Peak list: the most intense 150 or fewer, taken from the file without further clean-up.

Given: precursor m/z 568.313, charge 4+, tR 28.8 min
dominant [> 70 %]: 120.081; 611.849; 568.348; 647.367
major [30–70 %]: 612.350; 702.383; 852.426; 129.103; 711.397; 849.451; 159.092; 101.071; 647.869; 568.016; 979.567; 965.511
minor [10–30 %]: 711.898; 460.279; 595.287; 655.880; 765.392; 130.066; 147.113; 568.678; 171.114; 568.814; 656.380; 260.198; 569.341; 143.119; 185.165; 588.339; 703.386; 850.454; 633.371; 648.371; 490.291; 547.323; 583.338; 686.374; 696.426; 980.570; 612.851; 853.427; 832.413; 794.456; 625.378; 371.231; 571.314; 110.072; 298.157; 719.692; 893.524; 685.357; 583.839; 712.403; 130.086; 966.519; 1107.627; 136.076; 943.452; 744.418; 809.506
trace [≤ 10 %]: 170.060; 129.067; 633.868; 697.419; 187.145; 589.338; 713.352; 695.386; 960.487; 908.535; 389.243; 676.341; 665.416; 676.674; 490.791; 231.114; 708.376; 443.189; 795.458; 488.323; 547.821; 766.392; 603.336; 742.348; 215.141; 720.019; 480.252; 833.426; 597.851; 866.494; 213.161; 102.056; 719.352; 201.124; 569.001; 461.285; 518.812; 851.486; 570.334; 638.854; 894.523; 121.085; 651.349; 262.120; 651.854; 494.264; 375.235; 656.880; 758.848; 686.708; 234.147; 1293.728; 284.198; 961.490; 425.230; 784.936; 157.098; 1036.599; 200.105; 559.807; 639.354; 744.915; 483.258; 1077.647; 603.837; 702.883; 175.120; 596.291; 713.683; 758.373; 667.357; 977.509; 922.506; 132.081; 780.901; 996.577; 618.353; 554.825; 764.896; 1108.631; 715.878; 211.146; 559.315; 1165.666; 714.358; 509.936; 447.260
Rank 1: WKGQRPILWGAQFNQAELK [99%]
Modifications: none
Molecular formula: C106H160N30O26
Matched intensity: 48%
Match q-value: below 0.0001
Precursor neutral mass: 2269.223 Da
Assignments: 101.071 (imm. Q), 102.056 (imm. E), 120.081 (imm. F), 121.085 (imm. F isotope), 129.067 (int(GA)), 129.103 (y1-H2O), 130.086 (y1-NH3), 147.113 (y1), 159.092 (imm. W), 200.105 (int(AQ)), 211.146 (int(PI)), 260.198 (y2), 262.120 (int(FN)), 298.157 (b2-NH3), 371.231 (y3-H2O), 389.243 (y3), 425.230 (y7^2), 443.189 (int(NQAE)), 460.279 (y4), 461.285 (y4 isotope), 480.252 (y8-H2O^2), 571.314 (y5-NH3), 583.338 (b9^2), 583.839 (b9^2 isotope), 588.339 (y5), 589.338 (y5 isotope), 603.336 (b10-NH3^2), 603.837 (b10-NH3^2 isotope), 611.849 (b10^2), 612.350 (b10^2 isotope), 612.851 (b10^2 2nd isotope), 638.854 (b11-NH3^2), 639.354 (b11-NH3^2 isotope), 647.367 (b11^2), 647.869 (b11^2 isotope), 648.371 (b11^2 2nd isotope), 685.357 (y6-NH3), 695.386 (y18^3), 702.383 (y6), 703.386 (y6 isotope), 711.397 (b12^2), 711.898 (b12^2 isotope), 712.403 (b12^2 2nd isotope), 784.936 (b13^2), 849.451 (y7), 850.454 (y7 isotope), 960.487 (y8-NH3), 961.490 (y8-NH3 isotope), 977.509 (y8), 1165.666 (b9), 1293.728 (b11)

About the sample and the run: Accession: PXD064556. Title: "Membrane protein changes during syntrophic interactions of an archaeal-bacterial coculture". Species in the dataset: Nitratidesulfovibrio vulgaris str. Hildenborough and Methanococcus maripaludis S2. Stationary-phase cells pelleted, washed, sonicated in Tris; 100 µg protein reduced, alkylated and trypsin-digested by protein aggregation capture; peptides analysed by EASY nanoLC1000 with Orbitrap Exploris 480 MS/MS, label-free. Conditions of this sample: material: whole cells; medium: CCMA medium, anaerobic, 37 °C; time: stationary phase. Digestion of the proteins employed trypsin. The fragmentation method was HCD, and the measurements were made on Orbitrap Exploris 480.